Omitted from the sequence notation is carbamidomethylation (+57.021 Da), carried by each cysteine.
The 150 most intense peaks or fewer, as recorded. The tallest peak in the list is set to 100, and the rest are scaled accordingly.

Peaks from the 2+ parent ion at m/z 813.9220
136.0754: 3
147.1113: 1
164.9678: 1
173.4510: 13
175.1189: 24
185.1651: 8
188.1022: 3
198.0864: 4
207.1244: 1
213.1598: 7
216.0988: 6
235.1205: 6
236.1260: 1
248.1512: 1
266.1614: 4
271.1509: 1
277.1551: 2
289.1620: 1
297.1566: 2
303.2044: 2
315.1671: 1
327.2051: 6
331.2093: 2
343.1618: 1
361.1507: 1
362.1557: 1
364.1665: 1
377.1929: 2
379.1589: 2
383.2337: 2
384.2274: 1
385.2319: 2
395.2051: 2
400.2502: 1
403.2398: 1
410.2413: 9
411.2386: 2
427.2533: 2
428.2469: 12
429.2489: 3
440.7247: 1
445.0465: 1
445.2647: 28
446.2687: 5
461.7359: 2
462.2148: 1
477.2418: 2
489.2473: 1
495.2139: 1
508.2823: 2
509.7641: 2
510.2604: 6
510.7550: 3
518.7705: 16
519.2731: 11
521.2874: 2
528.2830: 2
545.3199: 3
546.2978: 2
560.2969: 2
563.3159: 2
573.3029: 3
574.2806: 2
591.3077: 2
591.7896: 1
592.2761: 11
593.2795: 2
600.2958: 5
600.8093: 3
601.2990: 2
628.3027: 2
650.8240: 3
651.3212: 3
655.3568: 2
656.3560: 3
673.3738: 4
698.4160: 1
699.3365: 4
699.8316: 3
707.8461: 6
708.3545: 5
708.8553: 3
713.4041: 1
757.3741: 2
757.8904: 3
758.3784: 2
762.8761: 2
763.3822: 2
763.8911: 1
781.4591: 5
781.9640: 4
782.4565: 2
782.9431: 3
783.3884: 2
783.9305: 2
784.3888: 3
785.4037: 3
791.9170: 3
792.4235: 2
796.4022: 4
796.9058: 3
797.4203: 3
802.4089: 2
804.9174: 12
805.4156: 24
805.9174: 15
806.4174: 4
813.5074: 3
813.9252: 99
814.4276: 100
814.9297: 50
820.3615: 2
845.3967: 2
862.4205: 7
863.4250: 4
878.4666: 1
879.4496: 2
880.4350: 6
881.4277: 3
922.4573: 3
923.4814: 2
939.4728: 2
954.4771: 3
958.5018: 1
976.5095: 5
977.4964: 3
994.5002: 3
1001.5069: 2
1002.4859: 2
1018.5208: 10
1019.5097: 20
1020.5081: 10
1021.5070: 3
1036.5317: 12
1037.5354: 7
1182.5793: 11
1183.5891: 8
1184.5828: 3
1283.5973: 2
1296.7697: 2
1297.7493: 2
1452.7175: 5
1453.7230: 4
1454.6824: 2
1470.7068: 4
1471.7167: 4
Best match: LVNTYPHELDGGRR (99%)
Molecular formula: C70H111N23O22
Calculated monoisotopic mass: 1625.8274 Da
Explained intensity: 77%
Bonds covered: 11 of 13
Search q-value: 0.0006
Source protein: ABC transporter, ATP-binding protein (oppF4, D5RBU9)
Precursor neutral mass: 1625.829 Da
Stretches of unproven order: G11-R13
What each peak is: 136.0754 [immonium Y]; 175.1189 [y1]; 185.1651 [a2]; 188.1022 [int NT-28]; 198.0864 [int NT-18]; 207.1244 [int PH-28]; 213.1598 [b2]; 216.0988 [int NT]; 235.1205 [int PH]; 236.1260 [int PH M+1]; 271.1509 [int GGR]; 297.1566 [int VNT-18]; 315.1671 [int VNT]; 327.2051 [b3]; 343.1618 [int LDGG]; 361.1507 [int NTY-18]; 379.1589 [int NTY]; 410.2413 [b4-18]; 427.2533 [y4-18]; 428.2469 [b4]; 429.2489 [b4 M+1]; 445.2647 [y4]; 446.2687 [y4 M+1]; 461.7359 [y8-17(2+)]; 509.7641 [y9-18(2+)]; 510.2604 [y9-17(2+)]; 518.7705 [y9(2+)]; 519.2731 [y9(2+) M+1]; 560.2969 [y5]; 563.3159 [a5]; 573.3029 [b5-18]; 574.2806 [b5-17]; 591.3077 [b5]; 591.7896 [b10(2+)]; 592.2761 [int PHELD]; 593.2795 [int PHELD M+1]; 600.2958 [y10(2+)]; 650.8240 [y11(2+)]; 651.3212 [y11(2+) M+1]; 655.3568 [y6-18]; 656.3560 [y6-17]; 673.3738 [y6]; 699.3365 [y12-17(2+)]; 707.8461 [y12(2+)]; 757.3741 [y13(2+)]; 785.4037 [y7-17]; 802.4089 [y7]; 804.9174 [precursor-18(2+)]; 805.4156 [precursor-17(2+)]; 805.9174 [precursor-17(2+) M+1]; 806.4174 [precursor-17(2+) M+2]; 813.9252 [precursor(2+)]; 814.4276 [precursor(2+) M+1]; 814.9297 [precursor(2+) M+2]; 922.4573 [y8-17]; 939.4728 [y8]; 954.4771 [b8]; 1018.5208 [y9-18]; 1019.5097 [y9-17]; 1020.5081 [y9-17 M+1]; 1021.5070 [y9-17 M+2]; 1036.5317 [y9]; 1037.5354 [y9 M+1]; 1182.5793 [b10]; 1183.5891 [b10 M+1]; 1184.5828 [b10 M+2]; 1283.5973 [y11-17]; 1452.7175 [b13]; 1453.7230 [b13 M+1]

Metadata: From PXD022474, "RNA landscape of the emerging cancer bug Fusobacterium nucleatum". Source organism: Fusobacterium nucleatum subsp. nucleatum ATCC 23726. Experimental condition: strain: ATCC 23726. Digestion enzyme: trypsin. MS/MS on Orbitrap Fusion, fragmentation by HCD.